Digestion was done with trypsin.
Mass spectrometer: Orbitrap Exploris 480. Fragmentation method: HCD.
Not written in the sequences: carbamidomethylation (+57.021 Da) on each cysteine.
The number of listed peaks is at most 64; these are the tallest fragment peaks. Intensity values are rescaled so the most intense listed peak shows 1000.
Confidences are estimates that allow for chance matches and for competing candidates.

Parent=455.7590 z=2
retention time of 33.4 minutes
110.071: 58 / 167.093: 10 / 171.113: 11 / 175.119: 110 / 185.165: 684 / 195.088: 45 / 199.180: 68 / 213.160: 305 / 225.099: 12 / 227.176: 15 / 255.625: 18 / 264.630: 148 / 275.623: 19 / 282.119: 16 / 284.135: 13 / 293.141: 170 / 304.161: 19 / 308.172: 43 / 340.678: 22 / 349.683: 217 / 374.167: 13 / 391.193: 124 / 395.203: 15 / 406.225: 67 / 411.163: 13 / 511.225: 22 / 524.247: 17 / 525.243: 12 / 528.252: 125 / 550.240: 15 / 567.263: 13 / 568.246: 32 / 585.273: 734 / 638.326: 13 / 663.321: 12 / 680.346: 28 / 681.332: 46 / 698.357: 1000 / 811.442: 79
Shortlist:
- VIIGHSER (weak)
- VILGHSER (weak)
Mass alone cannot separate the I and L versions.
Assigned peaks under the best match: 110.071 [immonium H] | 167.093 [int GH-CO] | 171.113 [int IG] | 175.119 [y1] | 185.165 [a2] | 195.088 [int GH] | 199.180 [int II-CO] | 213.160 [b2] | 225.099 [int HS] | 227.176 [int II] | 255.625 [y4-H2O²⁺] | 264.630 [y4²⁺] | 282.119 [int GHS] | 284.135 [y5-H2O²⁺] | 293.141 [y5²⁺] | 304.161 [y2] | 308.172 [int IGH] | 340.678 [y6-H2O²⁺] | 349.683 [y6²⁺] | 374.167 [y3-NH3] | 391.193 [y3] | 395.203 [int IGHS] | 406.225 [y7²⁺] | 411.163 [int GHSE] | 511.225 [y4-NH3] | 528.252 [y4] | 567.263 [y5-H2O] | 568.246 [y5-NH3] | 585.273 [y5] | 680.346 [y6-H2O] | 681.332 [y6-NH3] | 698.357 [y6] | 811.442 [y7]